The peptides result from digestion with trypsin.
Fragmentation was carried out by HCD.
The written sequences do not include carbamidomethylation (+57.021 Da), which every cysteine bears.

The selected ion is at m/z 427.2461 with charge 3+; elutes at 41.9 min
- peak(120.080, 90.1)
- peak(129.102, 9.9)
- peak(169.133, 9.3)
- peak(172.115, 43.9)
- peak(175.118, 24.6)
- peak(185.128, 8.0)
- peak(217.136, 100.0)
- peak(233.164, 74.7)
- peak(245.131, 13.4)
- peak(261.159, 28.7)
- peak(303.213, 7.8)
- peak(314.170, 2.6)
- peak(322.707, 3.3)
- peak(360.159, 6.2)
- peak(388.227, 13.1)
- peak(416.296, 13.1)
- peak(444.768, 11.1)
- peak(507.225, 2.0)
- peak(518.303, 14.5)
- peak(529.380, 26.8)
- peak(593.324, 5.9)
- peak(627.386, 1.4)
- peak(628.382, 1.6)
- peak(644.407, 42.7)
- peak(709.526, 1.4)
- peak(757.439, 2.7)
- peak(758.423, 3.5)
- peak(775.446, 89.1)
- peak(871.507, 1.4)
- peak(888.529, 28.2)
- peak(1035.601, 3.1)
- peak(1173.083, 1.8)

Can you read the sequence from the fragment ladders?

Precursor (3+) at m/z 427.2461: neutral mass 1278.716 Da.

In the y series, reading runs from the C-terminus and begins at water plus a proton (19.018):
y1 175.118: +156.100 = R
y2 303.213: +128.095 = K
y3 416.296: +113.083 = L/I
y4 529.380: +113.084 = L/I
y5 644.407: +115.027 = D
y6 775.446: +131.039 = M
y7 888.529: +113.083 = L/I
y8 1035.601: +147.072 = F
From the last y ion to the whole peptide (MH+): 244.12 = tentatively F + P, or L/I + M, order unknown

These singly charged ions give only part of the sequence: {244.12}FLMDLLKR. I and L are not distinguished.

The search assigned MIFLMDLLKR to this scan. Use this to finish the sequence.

- MI: calculated 244.125, observed 244.12
Peptide mass: 1278.719 Da (calculated).

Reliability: 99%
Fragment assignments: imm F = 120.080, y1 = 175.118, a2 = 217.136, internal IF-CO = 233.164, b2 = 245.131, internal IF = 261.159, y2 = 303.213, y5++ = 322.707, internal LMD = 360.159, y6++ = 388.227, y3 = 416.296, y7++ = 444.768, internal FLMD = 507.225, y8++ = 518.303, y4 = 529.380, y5-NH3 = 627.386, y5 = 644.407, y6-H2O = 757.439, y6-NH3 = 758.423, y6 = 775.446, y7-NH3 = 871.507, y7 = 888.529, y8 = 1035.601